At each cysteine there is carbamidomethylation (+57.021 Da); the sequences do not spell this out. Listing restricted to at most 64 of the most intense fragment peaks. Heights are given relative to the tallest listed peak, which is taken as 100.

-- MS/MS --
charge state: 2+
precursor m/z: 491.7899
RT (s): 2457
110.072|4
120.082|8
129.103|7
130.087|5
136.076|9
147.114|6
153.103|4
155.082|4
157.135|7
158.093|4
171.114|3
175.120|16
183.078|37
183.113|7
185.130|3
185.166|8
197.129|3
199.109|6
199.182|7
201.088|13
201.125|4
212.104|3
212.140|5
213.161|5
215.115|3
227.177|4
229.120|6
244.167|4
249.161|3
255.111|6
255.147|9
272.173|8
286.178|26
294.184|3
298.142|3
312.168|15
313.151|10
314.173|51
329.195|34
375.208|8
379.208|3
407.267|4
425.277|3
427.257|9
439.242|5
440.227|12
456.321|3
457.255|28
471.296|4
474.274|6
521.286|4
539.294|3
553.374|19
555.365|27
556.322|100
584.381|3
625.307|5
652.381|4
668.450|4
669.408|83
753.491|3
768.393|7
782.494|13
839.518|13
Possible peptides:
1. [Acetyl]-SALIVQGPR (high, 99%)
Monoisotopic mass: 981.5607 Da
From protein: Proton-activated chloride channel (PACC1, Q9H813)
Protein positions: 167-175
Organism: Homo sapiens
Observed mass: 981.565 Da
Residues whose order the peaks leave open: S1-A2
Identified fragments:
155.082 internal GP
157.135 internal AL-CO
158.093 y1-NH3
175.120 y1
183.078 b2-H2O
185.130 internal AL
185.166 internal IV-CO
199.182 internal LI-CO
201.088 b2
213.161 internal IV
227.177 internal LI
255.147 y2-NH3
272.173 y2
286.178 a3
312.168 y3-NH3
314.173 b3
329.195 y3
427.257 b4
439.242 y4-H2O
440.227 y4-NH3
457.255 y4
539.294 y5-NH3
556.322 y5
652.381 y6-NH3
669.408 y6
782.494 y7

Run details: Sample organism: Homo sapiens. Protease: trypsin. Fragmentation mode: HCD.